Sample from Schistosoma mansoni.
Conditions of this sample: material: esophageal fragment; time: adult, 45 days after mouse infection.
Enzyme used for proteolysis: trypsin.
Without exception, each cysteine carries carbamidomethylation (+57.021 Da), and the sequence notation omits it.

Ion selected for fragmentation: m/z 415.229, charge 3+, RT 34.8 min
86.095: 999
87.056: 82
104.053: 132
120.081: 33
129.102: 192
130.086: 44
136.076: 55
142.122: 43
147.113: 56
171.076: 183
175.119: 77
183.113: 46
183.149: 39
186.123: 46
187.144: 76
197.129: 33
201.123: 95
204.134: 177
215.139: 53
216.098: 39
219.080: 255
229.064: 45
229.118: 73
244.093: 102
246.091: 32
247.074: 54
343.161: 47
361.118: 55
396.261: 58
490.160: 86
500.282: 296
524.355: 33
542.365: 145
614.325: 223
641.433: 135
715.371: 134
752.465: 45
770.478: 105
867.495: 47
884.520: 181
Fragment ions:
y1 +K	147.11
y2 +G	204.13
y5 +KPI	542.37
y6 +V	641.43
y7 +E	770.48
y8 +N	884.52
b2 +ID	229.12
y1-18	129.10
y1-17	130.09
y2-18	186.12
y4-18	396.26
y7-18	752.47
y8-17	867.50
a2	201.12
internal-NE-28	216.10
internal-DM-28	219.08
internal-NE	244.09
internal-MN	246.09
internal-DM	247.07
internal-NEV	343.16
internal-DMN	361.12
internal-DMNE	490.16
Imm-L/I	86.10
Imm-N	87.06
Imm-M	104.05
Candidate peptides:
  IDMNEVKPIGK 99%
Chemical formula: C54H94N14O17S | Calculated mass: 1242.6642 Da | Matched intensity: 71% | Backbone bonds with an ion: 7 of 10 | Protein match: PKS_ER domain-containing protein (A0A5K4F542) | Order not fixed by the main ion series: I1-D2, K7-I9